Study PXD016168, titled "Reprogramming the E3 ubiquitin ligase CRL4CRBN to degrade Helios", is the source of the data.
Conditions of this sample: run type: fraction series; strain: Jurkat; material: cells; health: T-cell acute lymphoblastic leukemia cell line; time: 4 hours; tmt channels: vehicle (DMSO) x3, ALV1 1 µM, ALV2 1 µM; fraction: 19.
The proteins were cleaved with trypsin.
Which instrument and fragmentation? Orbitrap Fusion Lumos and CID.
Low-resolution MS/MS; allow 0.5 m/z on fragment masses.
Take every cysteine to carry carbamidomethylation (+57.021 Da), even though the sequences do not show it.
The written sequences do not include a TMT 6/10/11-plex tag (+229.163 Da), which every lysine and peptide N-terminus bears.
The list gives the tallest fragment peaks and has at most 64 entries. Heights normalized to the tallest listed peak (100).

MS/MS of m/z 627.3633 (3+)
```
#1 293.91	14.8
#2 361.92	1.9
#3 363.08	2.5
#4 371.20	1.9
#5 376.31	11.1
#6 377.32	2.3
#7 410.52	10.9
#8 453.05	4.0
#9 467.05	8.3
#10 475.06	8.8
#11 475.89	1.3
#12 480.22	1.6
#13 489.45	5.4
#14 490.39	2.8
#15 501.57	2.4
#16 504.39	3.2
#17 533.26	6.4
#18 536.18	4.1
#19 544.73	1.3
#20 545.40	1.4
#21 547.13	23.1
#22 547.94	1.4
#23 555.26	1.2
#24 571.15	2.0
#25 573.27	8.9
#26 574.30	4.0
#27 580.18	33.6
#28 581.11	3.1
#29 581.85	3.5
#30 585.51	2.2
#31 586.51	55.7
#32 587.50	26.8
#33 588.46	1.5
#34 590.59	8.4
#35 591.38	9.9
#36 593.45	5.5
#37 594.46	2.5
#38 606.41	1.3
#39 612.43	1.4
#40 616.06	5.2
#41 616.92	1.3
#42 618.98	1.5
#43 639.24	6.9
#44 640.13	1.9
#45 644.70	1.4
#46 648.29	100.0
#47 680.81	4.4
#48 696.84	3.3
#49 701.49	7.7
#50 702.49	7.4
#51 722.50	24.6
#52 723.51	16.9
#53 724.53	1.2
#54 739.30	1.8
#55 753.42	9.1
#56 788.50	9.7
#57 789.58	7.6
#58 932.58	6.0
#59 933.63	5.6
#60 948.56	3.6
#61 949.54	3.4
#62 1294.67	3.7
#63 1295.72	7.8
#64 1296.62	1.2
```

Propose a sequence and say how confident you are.
* HLLEPLCSDPLK	99%

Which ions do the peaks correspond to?
376.31 → y1
489.45 → y2
586.51 → y3
293.91 → y3^2+
701.49 → y4
788.50 → y5
948.56 → y6
475.06 → y6^2+
580.18 → y8^2+
593.45 → b3
722.50 → b4
410.52 → b5^2+
932.58 → b6
467.05 → b6^2+
547.13 → b7^2+
590.59 → b8^2+
1294.67 → b9
648.29 → b9^2+
377.32 → y1 iso1
587.50 → y3 iso1
594.46 → b3 iso1

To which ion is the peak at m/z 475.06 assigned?
m/z 475.06 = y6^2+; the last 6 residues (CSDPLK), charge 2+.

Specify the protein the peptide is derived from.
Protein TASOR (TASOR, Q9UK61), residues 1132 to 1143.